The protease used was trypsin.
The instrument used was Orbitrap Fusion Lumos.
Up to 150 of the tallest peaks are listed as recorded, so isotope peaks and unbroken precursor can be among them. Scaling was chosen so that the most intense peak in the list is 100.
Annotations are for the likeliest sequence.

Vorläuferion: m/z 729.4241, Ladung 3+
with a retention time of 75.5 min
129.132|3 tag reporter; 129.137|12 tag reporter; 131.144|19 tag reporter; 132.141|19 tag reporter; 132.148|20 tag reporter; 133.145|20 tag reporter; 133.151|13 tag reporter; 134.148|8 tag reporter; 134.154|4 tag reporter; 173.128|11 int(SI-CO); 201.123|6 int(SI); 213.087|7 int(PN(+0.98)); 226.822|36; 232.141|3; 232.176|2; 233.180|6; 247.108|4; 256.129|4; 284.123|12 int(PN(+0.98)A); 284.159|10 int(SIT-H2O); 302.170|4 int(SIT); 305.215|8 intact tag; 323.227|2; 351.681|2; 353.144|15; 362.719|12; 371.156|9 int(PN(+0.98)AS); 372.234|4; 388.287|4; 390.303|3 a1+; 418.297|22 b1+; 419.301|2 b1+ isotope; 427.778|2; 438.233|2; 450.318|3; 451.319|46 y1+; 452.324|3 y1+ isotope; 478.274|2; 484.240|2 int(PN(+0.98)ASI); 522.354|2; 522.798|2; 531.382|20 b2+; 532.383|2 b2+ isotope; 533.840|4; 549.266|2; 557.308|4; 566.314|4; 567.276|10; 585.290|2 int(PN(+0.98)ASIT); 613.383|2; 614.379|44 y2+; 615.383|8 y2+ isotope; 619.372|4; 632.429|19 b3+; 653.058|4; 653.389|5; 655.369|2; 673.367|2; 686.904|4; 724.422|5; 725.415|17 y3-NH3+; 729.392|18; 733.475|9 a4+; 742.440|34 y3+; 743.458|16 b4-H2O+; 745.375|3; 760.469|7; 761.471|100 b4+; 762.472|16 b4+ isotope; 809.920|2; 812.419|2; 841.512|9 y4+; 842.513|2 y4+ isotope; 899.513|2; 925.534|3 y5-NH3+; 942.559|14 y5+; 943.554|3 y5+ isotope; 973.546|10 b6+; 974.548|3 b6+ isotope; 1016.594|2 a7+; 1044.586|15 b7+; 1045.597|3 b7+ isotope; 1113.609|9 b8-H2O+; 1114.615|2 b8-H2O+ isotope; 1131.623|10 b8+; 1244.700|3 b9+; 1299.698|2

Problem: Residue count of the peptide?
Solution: 14 amino acid residues.

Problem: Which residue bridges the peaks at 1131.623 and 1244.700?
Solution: The distance between the peaks is 113.077, which fits the residue mass of leucine or isoleucine (L/I), 113.084.

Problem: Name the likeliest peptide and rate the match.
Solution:
1) (+304.21)-ILTEPN(+0.98)ASITVQYK(+304.21) (95%)

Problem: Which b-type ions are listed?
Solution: b1, b2, b3, b4, b6, b7, b8 and b9.